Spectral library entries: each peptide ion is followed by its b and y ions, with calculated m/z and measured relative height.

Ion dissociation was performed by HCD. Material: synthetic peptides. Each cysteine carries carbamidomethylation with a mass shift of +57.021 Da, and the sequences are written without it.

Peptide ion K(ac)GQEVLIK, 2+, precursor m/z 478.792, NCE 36
(147.113,999)[y1]  (228.134,310)[b2]
(260.197,549)[y2]  (356.193,330)[b3]
(373.281,420)[y3]  (472.349,230)[y4]
(485.235,370)[b4]  (584.304,300)[b5]
(601.392,170)[y5]  (697.388,130)[b6]
(729.451,190)[y6]  (786.472,769)[y7]

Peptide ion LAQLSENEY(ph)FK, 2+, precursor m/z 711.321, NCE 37
(147.113,360)[y1]  (185.128,569)[b2]
(294.181,370)[y2]  (313.187,829)[b3]
(426.271,50)[b4]  (537.211,989)[y3]
(555.231,70)[y8++]  (666.253,370)[y4]
(780.296,569)[y5]  (909.339,170)[y6]
(996.371,999)[y7]  (1109.455,400)[y8]
(1308.551,40)[y10]

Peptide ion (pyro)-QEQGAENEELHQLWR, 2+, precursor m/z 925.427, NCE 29
(175.119,500)[y1]  (361.198,430)[y2]
(369.140,350)[b3]  (426.162,999)[b4]
(474.282,480)[y3]  (497.199,390)[b5]
(602.341,589)[y4]  (612.810,180)[y9++]
(626.242,130)[b6]  (677.331,140)[y10++]
(712.849,110)[y11++]  (739.400,769)[y5]
(741.360,210)[y12++]  (805.390,110)[y13++]
(852.484,280)[y6]  (869.327,180)[b8]
(981.526,370)[y7]  (1110.569,290)[y8]
(1224.612,450)[y9]  (1248.513,220)[b11]
(1353.655,410)[y10]  (1376.571,210)[b12]
(1481.713,130)[y12]  (1489.655,130)[b13]